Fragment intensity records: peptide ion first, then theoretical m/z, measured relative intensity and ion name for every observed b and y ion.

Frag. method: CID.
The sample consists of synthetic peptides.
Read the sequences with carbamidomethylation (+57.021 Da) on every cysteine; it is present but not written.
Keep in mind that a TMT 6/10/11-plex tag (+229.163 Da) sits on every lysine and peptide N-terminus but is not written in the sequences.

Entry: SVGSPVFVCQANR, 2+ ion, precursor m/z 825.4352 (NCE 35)
289.162(10) y2+, 317.202(30) b1+, 360.199(4) y3+, 416.271(31) b2+, 473.292(31) b3+, 488.258(6) y4+, 545.777(3) y9++, 560.324(66) b4+, 589.293(2) y10++, 617.803(2) y11++,
648.288(26) y5+, 657.377(2) b5+, 747.357(19) y6+, 756.445(38) b6+, 894.425(30) y7+, 903.514(39) b7+, 993.493(5) y8+, 1002.582(42) b8+, 1090.546(100) y9+, 1162.613(10) b9+,
1177.578(23) y10+, 1234.600(63) y11+, 1290.671(9) b10+, 1333.668(30) y12+, 1361.708(9) b11+, 1475.751(17) b12+

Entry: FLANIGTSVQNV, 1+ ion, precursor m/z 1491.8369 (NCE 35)
490.323(16) b2+, 561.360(24) b3+, 647.336(7) y6+, 675.403(79) b4+, 704.357(2) y7+, 788.487(100) b5+, 817.441(5) y8+, 845.508(32) b6+, 931.484(5) y9+, 946.556(49) b7+,
1002.521(2) y10+, 1033.588(50) b8+, 1115.605(13) y11+, 1132.656(49) b9+, 1260.715(85) b10+, 1374.758(76) b11+

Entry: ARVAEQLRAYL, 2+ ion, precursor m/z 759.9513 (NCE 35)
295.165(3) y2+, 301.207(6) b1+, 378.732(1) b5++, 442.761(9) b6++, 457.308(16) b2+, 499.303(9) b7++, 522.303(7) y4+, 556.377(66) b3+, 577.354(97) b8++, 609.851(35) y10++,
612.872(43) b9++, 627.414(44) b4+, 635.388(7) y5+, 694.404(100) b10++, 763.446(19) y6+, 884.515(7) b6+, 892.489(4) y7+, 963.526(13) y8+, 997.599(12) b7+, 1062.594(31) y9+

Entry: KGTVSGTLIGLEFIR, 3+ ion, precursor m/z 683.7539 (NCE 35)
288.203(3) y2+, 294.218(6) b1++, 322.728(6) b2++, 373.252(39) b3++, 422.786(19) b4++, 424.255(3) y7++, 435.271(36) y3+, 466.302(35) b5++, 480.797(6) y8++, 494.813(25) b6++,
531.321(33) y9++, 545.337(96) b7++, 559.832(3) y10++, 564.314(12) y4+, 587.428(26) b1+, 601.879(100) b8++, 644.450(15) b2+, 652.882(3) y12++, 658.421(31) b9++, 686.932(35) b10++,
734.420(99) y6+, 743.474(22) b11++, 745.497(6) b3+, 807.995(60) b12++, 844.566(7) b4+, 847.504(64) y7+, 881.529(35) b13++, 931.598(6) b5+, 938.071(21) b14++, 960.588(25) y8+,
988.619(4) b6+, 1061.635(10) y9+, 1089.667(7) b7+, 1118.657(17) y10+, 1202.751(6) b8+, 1205.689(25) y11+, 1304.757(7) y12+, 1315.835(1) b9+, 1462.826(4) y14+

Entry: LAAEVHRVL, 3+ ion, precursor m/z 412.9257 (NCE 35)
231.170(2) y2+, 262.669(53) y4++, 312.203(100) y5++, 343.254(9) b1+, 376.724(3) y6++, 387.271(24) y3+, 425.753(5) b6++, 447.761(4) y8++, 485.328(27) b3+, 503.803(12) b7++,
524.330(69) y4+, 553.338(9) b8++, 614.371(94) b4+, 623.399(14) y5+, 713.440(18) b5+, 752.441(1) y6+

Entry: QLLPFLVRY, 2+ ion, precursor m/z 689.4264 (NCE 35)
338.182(4) y2+, 358.229(45) b1+, 437.251(4) y3+, 471.313(52) b2+, 550.335(3) y4+, 584.397(100) b3+, 598.889(78) b8++, 681.450(4) b4+, 697.403(2) y5+, 794.456(86) y6+,
828.518(34) b5+, 907.540(39) y7+, 941.602(31) b6+, 1020.624(51) y8+, 1040.671(17) b7+

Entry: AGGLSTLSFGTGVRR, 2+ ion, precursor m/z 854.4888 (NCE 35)
301.207(4) b1+, 358.229(2) b2+, 415.250(5) b3+, 487.310(2) y4+, 528.334(16) b4+, 588.358(7) y5+, 590.825(9) y11++, 615.366(7) b5+, 645.379(5) y6+, 647.367(4) y12++,
675.878(7) y13++, 704.389(9) y14++, 716.414(9) b6+, 767.433(84) b14++, 829.498(18) b7+, 879.480(7) y8+, 916.530(11) b8+, 992.564(4) y9+, 1063.599(9) b9+, 1093.611(7) y10+,
1120.620(2) b10+, 1180.643(4) y11+, 1221.668(5) b11+, 1350.749(4) y13+, 1377.758(5) b13+, 1407.770(4) y14+, 1533.859(100) b14+